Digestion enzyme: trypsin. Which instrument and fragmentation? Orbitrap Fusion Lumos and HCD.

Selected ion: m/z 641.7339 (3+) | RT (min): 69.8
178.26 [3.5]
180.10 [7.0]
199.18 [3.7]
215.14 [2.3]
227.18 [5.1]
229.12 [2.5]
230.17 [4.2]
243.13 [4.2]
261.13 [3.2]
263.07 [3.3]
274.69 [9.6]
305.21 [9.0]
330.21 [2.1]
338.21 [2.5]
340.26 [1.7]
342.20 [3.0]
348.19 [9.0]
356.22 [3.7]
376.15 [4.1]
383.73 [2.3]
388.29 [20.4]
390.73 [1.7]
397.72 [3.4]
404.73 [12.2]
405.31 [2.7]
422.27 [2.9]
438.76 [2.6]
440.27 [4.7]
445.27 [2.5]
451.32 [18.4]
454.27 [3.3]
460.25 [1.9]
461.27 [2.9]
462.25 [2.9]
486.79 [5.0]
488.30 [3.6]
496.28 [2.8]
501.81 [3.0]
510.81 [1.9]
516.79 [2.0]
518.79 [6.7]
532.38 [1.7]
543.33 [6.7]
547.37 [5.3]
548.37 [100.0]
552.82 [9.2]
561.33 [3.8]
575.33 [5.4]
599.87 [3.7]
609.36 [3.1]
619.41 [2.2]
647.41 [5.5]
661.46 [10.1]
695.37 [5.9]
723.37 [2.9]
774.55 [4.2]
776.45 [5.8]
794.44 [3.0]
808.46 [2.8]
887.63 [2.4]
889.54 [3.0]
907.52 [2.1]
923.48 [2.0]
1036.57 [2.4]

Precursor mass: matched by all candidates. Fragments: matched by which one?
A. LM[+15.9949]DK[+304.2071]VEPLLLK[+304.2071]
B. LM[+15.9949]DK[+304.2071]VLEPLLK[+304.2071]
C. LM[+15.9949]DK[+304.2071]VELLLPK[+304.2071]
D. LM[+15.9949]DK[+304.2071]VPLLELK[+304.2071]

Chosen: C (LM[+15.9949]DK[+304.2071]VELLLPK[+304.2071]). Matching b and y ions: 10 for A, 10 for B, 15 for C and 7 for D.

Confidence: high
Identified fragments:
199.18	int. LL-CO
215.14	int. EL-CO
227.18	int. LL
229.12	int. VE
243.13	int. EL
261.13	b2
263.07	int. M[+15.9949]D
274.69	y2 2+
305.21	whole tag
338.21	int. ELL-H2O
340.26	int. LLL
342.20	int. VEL
356.22	int. ELL
376.15	b3
404.73	b4 2+
451.32	y1
454.27	b5 2+
518.79	b6 2+
532.38	int. K[+304.2071]V
548.37	y2
575.33	b7 2+
647.41	int. DK[+304.2071]V
661.46	y3
695.37	int. M[+15.9949]DK[+304.2071]
774.55	y4
776.45	int. DK[+304.2071]VE
794.44	int. M[+15.9949]DK[+304.2071]V
808.46	b4
887.63	y5
907.52	b5
1036.57	b6